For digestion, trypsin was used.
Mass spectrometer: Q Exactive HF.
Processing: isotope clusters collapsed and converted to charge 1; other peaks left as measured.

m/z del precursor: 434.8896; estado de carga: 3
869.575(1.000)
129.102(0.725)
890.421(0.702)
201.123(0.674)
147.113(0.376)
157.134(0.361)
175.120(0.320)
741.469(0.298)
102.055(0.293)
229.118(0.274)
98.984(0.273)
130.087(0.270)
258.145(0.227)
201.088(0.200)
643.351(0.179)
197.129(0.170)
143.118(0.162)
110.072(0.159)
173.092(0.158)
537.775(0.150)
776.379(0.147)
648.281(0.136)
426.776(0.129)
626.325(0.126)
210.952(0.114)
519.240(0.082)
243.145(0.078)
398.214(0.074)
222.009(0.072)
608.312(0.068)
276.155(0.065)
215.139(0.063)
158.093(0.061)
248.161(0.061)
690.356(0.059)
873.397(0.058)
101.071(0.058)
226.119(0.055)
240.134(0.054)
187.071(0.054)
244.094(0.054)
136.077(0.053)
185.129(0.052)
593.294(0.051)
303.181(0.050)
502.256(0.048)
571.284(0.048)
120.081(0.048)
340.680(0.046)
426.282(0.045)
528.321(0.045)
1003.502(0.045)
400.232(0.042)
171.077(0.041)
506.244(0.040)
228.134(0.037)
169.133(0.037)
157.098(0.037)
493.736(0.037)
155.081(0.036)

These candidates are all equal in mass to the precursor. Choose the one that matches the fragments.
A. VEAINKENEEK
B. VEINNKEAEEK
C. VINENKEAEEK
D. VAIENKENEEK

Option A. b and y ions matched to peaks: 10 for A, 4 for B, 2 for C and 6 for D.

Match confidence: 99%
Interpreted peaks:
ion	m/z
imm E	102.055
y1-H2O	129.102
y1-NH3	130.087
y1	147.113
a2	201.123
b2	229.118
y2-H2O	258.145
y2	276.155
y8-NH3^2	493.736
y8^2	502.256
y4	519.240
y9^2	537.775
y10-H2O^2	593.294
y5	648.281
y6	776.379
y7-NH3	873.397
y7	890.421
y8	1003.502